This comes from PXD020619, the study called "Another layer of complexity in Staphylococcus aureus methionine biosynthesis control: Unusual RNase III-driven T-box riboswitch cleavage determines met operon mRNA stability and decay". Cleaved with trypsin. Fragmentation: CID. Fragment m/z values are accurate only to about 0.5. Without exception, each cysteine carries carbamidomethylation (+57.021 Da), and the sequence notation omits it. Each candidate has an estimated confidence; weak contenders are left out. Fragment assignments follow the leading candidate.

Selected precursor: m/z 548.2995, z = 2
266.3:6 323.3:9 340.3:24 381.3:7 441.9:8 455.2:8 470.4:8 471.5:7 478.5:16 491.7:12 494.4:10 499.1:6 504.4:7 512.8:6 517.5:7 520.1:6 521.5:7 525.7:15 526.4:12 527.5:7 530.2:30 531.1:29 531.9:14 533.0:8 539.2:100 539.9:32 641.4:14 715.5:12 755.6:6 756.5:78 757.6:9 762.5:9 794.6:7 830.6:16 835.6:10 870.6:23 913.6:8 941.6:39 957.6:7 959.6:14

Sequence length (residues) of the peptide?
The peptide is 9 residues long.

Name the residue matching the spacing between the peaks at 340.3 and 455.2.
With a residue mass of 115.0, aspartate (D) matches the gap of 114.9.

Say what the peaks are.
340.3  y3
455.2  y4
715.5  y6
830.6  y7
266.3  b2
381.3  b3
494.4  b4
641.4  b5
756.5  b6
870.6  b7
941.6  b8
323.3  y3-NH3
913.6  a8
539.2  precursor-H2O++
757.6  b6 13C

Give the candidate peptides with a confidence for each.
  VR[+10.0083]DLFDNAK[+8.0142]	0.99

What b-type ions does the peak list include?
b2, b3, b4, b5, b6, b7 and b8.

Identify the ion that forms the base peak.
The ion at m/z 539.2 is precursor-H2O++, corresponding to the whole peptide after loss of water.

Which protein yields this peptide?
ATP-dependent zinc metalloprotease FtsH (ftsH, A0A0H3KEJ6), residues 246 to 254.

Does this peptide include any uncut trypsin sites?
None.